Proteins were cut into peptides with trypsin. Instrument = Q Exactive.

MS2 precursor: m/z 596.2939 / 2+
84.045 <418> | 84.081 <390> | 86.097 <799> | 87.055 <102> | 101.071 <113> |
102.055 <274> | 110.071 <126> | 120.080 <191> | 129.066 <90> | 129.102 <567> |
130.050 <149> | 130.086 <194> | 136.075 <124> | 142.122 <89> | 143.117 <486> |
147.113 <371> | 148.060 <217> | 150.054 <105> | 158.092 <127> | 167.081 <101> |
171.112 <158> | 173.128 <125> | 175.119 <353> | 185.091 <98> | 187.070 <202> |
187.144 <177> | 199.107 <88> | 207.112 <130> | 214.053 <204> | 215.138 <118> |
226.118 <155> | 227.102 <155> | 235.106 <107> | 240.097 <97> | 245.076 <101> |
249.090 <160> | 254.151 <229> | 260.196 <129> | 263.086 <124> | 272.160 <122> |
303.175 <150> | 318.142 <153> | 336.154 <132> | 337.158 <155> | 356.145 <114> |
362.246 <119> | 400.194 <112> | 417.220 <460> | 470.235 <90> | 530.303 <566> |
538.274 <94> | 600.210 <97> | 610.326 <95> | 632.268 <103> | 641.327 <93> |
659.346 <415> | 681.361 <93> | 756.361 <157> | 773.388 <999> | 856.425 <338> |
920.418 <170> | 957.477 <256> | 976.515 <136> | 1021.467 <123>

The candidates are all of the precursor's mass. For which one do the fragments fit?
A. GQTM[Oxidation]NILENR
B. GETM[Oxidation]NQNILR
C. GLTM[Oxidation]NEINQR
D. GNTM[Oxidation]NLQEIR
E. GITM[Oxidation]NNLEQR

Chosen: C (GLTM[Oxidation]NEINQR). b and y ions matched: 1 for A, 2 for B, 10 for C, 1 for D and 8 for E.

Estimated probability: 0.99
Assigned peaks:
y6	773.388
imm. L/I	86.097
y4	530.303
a2	143.117
y3	417.220
imm. E-H2O	84.045
y5	659.346
y1	175.119
y7-CH4SO	856.425
imm. E	102.055
y8-CH4SO	957.477
b3-H2O	254.151
internal LT-CO	187.144
y7	920.418
internal TM[Oxidation]	249.090
b2	171.112
y6-NH3	756.361
y2	303.175
y1-NH3	158.092
y8	1021.467
b3	272.160
internal LT	215.138
imm. Q	101.071
y3-NH3	400.194
imm. N	87.055